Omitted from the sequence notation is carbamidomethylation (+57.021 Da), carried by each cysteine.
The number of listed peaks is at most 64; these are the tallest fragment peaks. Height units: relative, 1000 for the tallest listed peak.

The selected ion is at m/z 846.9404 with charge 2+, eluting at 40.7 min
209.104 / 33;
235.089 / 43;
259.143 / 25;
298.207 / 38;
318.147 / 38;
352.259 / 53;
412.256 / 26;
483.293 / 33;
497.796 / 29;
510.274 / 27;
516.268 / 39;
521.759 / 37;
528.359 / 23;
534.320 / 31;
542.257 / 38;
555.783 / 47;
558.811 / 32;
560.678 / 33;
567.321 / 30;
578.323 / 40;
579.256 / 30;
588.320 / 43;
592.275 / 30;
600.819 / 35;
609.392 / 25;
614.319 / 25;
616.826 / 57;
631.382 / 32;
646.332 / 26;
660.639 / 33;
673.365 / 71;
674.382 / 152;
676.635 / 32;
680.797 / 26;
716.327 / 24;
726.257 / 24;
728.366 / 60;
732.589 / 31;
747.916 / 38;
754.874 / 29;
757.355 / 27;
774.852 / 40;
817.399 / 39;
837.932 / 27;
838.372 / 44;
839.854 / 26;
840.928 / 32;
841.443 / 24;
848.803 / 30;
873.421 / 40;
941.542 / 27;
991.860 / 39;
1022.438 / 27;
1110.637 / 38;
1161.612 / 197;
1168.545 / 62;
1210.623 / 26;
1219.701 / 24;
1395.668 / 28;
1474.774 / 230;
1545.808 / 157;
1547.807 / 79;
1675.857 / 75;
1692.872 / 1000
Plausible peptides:
  ALLNLGHTFGHAIEAE | 0.99
Formula: C76H117N21O23
Calculated monoisotopic mass: 1691.8631 Da
Precursor mass error: +1.8 ppm
Protein match: 3-dehydroquinate synthase (aroB, B8H332)
Protein positions: 244-259
Neutral mass: 1691.866 Da
Cleavage: one end was not made by the enzyme
Order not shown by the fragments: A1-L2, G6-T8, F9-H11
Fragment matches:
209.104 / 33 "?";
235.089 / 43 "?";
259.143 / 25 "?";
298.207 / 38 "b3";
318.147 / 38 "?";
352.259 / 53 "?";
412.256 / 26 "b4";
483.293 / 33 "?";
497.796 / 29 "?";
510.274 / 27 "?";
516.268 / 39 "?";
521.759 / 37 "?";
528.359 / 23 "?";
534.320 / 31 "?";
542.257 / 38 "?";
555.783 / 47 "?";
558.811 / 32 "?";
560.678 / 33 "?";
567.321 / 30 "?";
578.323 / 40 "?";
579.256 / 30 "?";
588.320 / 43 "?";
592.275 / 30 "?";
600.819 / 35 "?";
609.392 / 25 "?";
614.319 / 25 "?";
616.826 / 57 "b12^2";
631.382 / 32 "?";
646.332 / 26 "?";
660.639 / 33 "?";
673.365 / 71 "b13^2";
674.382 / 152 "?";
676.635 / 32 "?";
680.797 / 26 "?";
716.327 / 24 "?";
726.257 / 24 "?";
728.366 / 60 "?";
732.589 / 31 "?";
747.916 / 38 "?";
754.874 / 29 "y14^2";
757.355 / 27 "?";
774.852 / 40 "?";
817.399 / 39 "?";
837.932 / 27 "prec-H2O^2";
838.372 / 44 "?";
839.854 / 26 "?";
840.928 / 32 "?";
841.443 / 24 "?";
848.803 / 30 "?";
873.421 / 40 "y8";
941.542 / 27 "?";
991.860 / 39 "?";
1022.438 / 27 "?";
1110.637 / 38 "?";
1161.612 / 197 "b11";
1168.545 / 62 "y11";
1210.623 / 26 "?";
1219.701 / 24 "?";
1395.668 / 28 "y13";
1474.774 / 230 "b14";
1545.808 / 157 "b15";
1547.807 / 79 "?";
1675.857 / 75 "?";
1692.872 / 1000 "prec"

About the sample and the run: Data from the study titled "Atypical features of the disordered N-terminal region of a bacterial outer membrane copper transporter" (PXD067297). Taxon: Caulobacter vibrioides NA1000. Caulobacter vibrioides strains with mutated or truncated PcoB (outer membrane copper transporter) and PcoA were compared by proteomics of periplasmic/outer membrane fractions. The study asks how the PcoB N-terminal domain affects PcoA and PcoB abundance and stability. The proteins underwent trypsin digestion. Tandem mass spectra were obtained on timsTOF Pro.